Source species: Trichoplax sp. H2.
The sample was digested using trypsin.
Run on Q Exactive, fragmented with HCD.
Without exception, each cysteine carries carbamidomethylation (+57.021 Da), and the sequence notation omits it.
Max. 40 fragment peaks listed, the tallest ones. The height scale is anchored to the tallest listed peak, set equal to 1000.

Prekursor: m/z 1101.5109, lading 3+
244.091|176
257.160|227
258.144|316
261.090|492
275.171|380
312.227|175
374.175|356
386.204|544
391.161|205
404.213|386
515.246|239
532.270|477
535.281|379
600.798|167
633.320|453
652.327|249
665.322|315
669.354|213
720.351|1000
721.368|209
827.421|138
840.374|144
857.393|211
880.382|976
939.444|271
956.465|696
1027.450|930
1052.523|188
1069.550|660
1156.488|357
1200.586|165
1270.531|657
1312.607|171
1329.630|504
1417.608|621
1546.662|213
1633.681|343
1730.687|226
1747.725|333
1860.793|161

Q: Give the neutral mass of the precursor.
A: Using (m/z − 1.00728) × 3, the mass is 3301.511 Da.

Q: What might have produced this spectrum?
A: VIVNNESAEIMEILNSEFNEFCSTQEQK
Match confidence: 0.99
Could also be: -

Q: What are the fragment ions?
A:
* 244.09 = NE internal
* 257.16 = y(2)-H2O
* 258.14 = y(2)-NH3
* 261.09 = ME internal
* 275.17 = y(2)
* 312.23 = b(3)
* 374.18 = EIM internal
* 386.20 = y(3)-H2O
* 391.16 = EFN internal
* 404.21 = y(3)
* 515.25 = y(4)-NH3
* 532.27 = y(4)
* 633.32 = y(5)
* 652.33 = b(6)-NH3
* 669.35 = b(6)
* 720.35 = y(6)
* 827.42 = b(8)
* 880.38 = y(7)
* 939.44 = b(9)-NH3
* 956.47 = b(9)
* 1027.45 = y(8)
* 1052.52 = b(10)-NH3
* 1069.55 = b(10)
* 1156.49 = y(9)
* 1200.59 = b(11)
* 1270.53 = y(10)
* 1312.61 = b(12)-NH3
* 1329.63 = b(12)
* 1417.61 = y(11)
* 1546.66 = y(12)
* 1633.68 = y(13)
* 1730.69 = y(14)-NH3
* 1747.73 = y(14)
* 1860.79 = y(15)

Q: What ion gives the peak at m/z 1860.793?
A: The peak at m/z 1860.793 is assigned to y(15), which represents the last 15 residues (LNSEFNEFCSTQEQK), charge 1+.

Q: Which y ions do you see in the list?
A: y2, y3, y4, y5, y6, y7, y8, y9, y10, y11, y12, y13, y14 and y15.